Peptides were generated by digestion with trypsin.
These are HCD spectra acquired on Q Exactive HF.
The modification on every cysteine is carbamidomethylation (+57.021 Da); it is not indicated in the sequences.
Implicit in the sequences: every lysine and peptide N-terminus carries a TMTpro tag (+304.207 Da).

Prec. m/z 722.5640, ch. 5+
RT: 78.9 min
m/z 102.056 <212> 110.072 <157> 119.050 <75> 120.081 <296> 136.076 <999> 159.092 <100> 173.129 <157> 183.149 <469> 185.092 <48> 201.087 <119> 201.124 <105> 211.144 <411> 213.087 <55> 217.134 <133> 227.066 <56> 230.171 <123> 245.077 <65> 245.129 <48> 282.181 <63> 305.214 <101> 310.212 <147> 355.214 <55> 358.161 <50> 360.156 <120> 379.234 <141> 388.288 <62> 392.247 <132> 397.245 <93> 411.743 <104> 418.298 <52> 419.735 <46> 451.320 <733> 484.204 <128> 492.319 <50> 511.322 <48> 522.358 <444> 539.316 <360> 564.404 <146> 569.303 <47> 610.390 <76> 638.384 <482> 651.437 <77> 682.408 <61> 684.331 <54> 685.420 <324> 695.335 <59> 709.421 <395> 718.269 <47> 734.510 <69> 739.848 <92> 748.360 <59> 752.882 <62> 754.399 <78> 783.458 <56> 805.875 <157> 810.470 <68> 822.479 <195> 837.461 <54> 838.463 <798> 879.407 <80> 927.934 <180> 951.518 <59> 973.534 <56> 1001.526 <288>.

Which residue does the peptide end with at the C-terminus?
It is lysine (K).

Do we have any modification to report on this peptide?
No modifications to list.

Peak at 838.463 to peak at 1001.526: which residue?
With a residue mass of 163.063, tyrosine (Y) matches the gap of 163.063.

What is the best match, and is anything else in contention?
SFVAEYPIVSIEDPFDQDDWEHYAK [confident, 99%]

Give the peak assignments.
102.056 -> imm E, 110.072 -> imm H, 120.081 -> imm F, 136.076 -> imm Y, 159.092 -> imm W, 173.129 -> int(SI-28), 183.149 -> int(PI-28), 185.092 -> int(DP-28), 201.087 -> int(AE), 201.124 -> int(SI), 211.144 -> int(PI), 213.087 -> int(DP), 217.134 -> int(PF-28), 227.066 -> int(ED-18), 245.077 -> int(ED), 245.129 -> int(PF), 305.214 -> whole tag, 310.212 -> int(PIV), 358.161 -> int(IED), 360.156 -> int(DPF), 392.247 -> b1, 397.245 -> int(PIVS), 411.743 -> y4^2, 451.320 -> y1, 511.322 -> a2, 522.358 -> y2, 539.316 -> b2, 569.303 -> y6^2, 610.390 -> a3, 638.384 -> b3, 684.331 -> y8^2, 685.420 -> y3, 709.421 -> b4, 718.269 -> int(PFDQDD), 739.848 -> y9-17^2, 748.360 -> y9^2, 805.875 -> y10^2, 810.470 -> a5, 822.479 -> y4, 838.463 -> b5, 879.407 -> y11^2, 927.934 -> y12^2, 951.518 -> y5, 973.534 -> a6, 1001.526 -> b6